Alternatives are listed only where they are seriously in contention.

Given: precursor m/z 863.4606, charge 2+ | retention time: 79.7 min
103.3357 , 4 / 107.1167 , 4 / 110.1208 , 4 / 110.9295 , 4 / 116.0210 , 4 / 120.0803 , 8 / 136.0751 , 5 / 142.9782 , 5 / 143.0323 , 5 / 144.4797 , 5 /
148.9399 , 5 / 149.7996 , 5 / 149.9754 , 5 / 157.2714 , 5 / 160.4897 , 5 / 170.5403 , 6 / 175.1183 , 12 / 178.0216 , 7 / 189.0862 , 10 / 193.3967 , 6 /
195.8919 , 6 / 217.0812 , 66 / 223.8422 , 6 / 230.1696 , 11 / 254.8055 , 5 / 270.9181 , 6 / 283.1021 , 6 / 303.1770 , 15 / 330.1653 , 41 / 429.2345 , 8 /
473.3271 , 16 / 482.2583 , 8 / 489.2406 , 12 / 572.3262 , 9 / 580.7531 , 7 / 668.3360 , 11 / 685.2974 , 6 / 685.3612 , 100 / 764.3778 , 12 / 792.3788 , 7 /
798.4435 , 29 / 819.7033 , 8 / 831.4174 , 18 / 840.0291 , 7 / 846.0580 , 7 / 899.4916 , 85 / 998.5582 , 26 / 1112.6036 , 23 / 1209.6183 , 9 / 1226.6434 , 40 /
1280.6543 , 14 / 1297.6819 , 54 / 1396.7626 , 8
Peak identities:
175.1183 y1
303.1770 y2
489.2406 y4
685.3612 y6
798.4435 y7
899.4916 y8
998.5582 y9
1112.6036 y10
1226.6434 y11
1297.6819 y12
1396.7626 y13
217.0812 b2
330.1653 b3
429.2345 b4
668.3360 y6-NH3
1209.6183 y11-NH3
1280.6543 y12-NH3
482.2583 b5-H2O
189.0862 a2
Proposed peptide: SELVANNVTLPVGEQR
Chance of being right: 0.99
Molecular formula: C73H124N22O26
Calculated monoisotopic mass: 1724.9057 Da
Mass error: +0.5 ppm
Bond coverage: 12 of 15
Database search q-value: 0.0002
From protein: Thymopoietin (TMPO, A0ABI7Z603)
Protein's organism: Felis catus
Precursor neutral mass: 1724.907 Da

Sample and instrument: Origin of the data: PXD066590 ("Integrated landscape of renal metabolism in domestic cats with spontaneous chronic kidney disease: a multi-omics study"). This one is from Felis catus. Experimental condition: material: kidney cortex. The enzyme used for digestion was trypsin. The measurements were made on Orbitrap Fusion Lumos.